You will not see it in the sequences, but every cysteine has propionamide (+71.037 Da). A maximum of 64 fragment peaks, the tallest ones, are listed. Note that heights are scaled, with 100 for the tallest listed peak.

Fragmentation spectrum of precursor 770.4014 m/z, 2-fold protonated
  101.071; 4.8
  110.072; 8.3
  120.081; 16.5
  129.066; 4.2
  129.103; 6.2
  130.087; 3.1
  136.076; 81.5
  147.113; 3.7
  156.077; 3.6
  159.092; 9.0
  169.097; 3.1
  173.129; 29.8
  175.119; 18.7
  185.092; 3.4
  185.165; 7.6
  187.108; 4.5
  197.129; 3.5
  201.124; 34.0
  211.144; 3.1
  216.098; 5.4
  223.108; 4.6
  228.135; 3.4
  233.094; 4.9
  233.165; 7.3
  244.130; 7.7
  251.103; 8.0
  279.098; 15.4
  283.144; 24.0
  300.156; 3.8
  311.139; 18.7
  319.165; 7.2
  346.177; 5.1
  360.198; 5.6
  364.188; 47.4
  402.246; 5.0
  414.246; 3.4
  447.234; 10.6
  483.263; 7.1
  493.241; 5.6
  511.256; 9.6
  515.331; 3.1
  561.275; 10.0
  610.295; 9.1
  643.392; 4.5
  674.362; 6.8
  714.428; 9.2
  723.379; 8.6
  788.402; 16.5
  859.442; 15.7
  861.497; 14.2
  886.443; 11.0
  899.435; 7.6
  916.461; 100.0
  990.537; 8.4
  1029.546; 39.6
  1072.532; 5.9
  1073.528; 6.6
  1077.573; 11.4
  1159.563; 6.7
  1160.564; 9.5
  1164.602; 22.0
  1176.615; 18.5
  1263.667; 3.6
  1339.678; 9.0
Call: SIYFIGANLNSGQR
How sure: 99%
Neutral mass: 1538.788 Da; Residues whose order the peaks leave open: S1-I2, G12-Q13
Peak identities: 101.071 is imm(Q) | 120.081 is imm(F) | 136.076 is imm(Y) | 173.129 is a2 | 175.119 is y1 | 201.124 is b2 | 228.135 is internal NL | 283.144 is internal YF-CO | 311.139 is internal YF | 346.177 is b3-H2O | 360.198 is y3 | 364.188 is b3 | 447.234 is y4 | 483.263 is a4 | 493.241 is b4-H2O | 511.256 is b4 | 561.275 is y5 | 674.362 is y6 | 788.402 is y7 | 859.442 is y8 | 899.435 is y9-NH3 | 916.461 is y9 | 1029.546 is y10 | 1176.615 is y11 | 1339.678 is y12
Probably mixed in: GASYSWYLYSANR, 2+, precursor 769.35. Ions: 129.066 is b2 | 216.098 is b3 | 610.295 is y5 | 723.379 is y6 | 886.443 is y7 | 1159.563 is y9

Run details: The proteins had been digested by trypsin. Instrument: Q Exactive.